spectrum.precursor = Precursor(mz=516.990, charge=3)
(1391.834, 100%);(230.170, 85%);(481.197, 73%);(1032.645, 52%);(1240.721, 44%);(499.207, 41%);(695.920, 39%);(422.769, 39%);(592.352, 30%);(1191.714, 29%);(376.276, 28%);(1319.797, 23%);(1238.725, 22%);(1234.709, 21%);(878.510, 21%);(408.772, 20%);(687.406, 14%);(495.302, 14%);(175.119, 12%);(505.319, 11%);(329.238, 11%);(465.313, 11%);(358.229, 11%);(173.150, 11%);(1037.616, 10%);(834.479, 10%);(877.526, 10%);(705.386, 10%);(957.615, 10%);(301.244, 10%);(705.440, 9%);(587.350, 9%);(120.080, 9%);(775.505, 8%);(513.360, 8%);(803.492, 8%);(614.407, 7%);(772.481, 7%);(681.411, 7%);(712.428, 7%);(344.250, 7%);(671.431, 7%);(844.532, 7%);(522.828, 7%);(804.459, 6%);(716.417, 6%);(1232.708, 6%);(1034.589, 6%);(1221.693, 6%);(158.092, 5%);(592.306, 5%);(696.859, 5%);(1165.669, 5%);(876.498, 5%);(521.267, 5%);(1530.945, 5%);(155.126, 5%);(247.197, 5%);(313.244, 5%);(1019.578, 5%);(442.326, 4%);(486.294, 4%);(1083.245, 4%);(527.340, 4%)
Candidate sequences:
1. [+229.1629]-QK[+229.1629]ELSEK[+229.1629] [0.99]
Mods: a TMT 6/10/11-plex tag on the N-terminus, a TMT 6/10/11-plex tag on K2 and a TMT 6/10/11-plex tag on K7
Molecular formula: C60[13C]12H124N13[15N]3O20
Bonds covered: 6 of 6
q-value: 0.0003
Identified fragments: 376.276 y1, 505.319 y2, 592.352 y3, 705.440 y4, 834.479 y5, 358.229 b1, 844.532 b3, 422.769 b3 2+, 957.615 b4, 522.828 b5 2+, 587.350 b6 2+, 230.170 intact tag

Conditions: The sample was taken from Canis lupus familiaris. The sample: strain: MDCK-II. The protease used was trypsin. Measured on Orbitrap Fusion Lumos.